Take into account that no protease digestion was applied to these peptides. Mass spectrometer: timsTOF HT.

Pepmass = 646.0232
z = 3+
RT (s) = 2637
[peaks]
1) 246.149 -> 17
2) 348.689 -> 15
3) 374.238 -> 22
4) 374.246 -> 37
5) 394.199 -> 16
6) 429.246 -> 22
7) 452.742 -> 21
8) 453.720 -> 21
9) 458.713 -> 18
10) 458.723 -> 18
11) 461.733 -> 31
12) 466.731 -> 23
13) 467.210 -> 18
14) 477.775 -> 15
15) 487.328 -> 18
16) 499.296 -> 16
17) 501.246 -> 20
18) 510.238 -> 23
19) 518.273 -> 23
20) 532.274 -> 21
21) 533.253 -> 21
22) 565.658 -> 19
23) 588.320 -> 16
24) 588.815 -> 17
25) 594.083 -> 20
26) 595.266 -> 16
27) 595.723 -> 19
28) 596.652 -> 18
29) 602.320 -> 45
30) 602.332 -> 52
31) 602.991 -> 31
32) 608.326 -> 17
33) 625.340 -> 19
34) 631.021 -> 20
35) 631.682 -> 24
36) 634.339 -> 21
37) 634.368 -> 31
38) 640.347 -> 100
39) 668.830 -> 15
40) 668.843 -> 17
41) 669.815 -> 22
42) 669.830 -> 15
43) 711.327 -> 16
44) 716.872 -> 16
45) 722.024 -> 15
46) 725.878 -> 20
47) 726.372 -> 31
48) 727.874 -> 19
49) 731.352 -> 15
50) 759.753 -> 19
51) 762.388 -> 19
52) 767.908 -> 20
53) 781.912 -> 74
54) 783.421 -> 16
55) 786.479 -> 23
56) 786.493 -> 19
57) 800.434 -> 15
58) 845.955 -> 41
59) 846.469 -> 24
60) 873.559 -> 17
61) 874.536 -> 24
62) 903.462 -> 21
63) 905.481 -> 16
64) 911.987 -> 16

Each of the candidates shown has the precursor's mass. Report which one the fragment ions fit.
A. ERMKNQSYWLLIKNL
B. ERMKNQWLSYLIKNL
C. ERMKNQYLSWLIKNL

ERMKNQYLSWLIKNL, option C.

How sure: 99%
Assignments: 640.347 = parent-NH3(3+), 781.912 = b12(2+), 845.955 = b13(2+), 466.731 = b7-H2O(2+), 374.238 = y3, 532.274 = b8(2+), 786.493 = y6, 487.328 = y4, 467.210 = b7-NH3(2+), 246.149 = y2, 394.199 = b6(2+), 668.830 = b10(2+)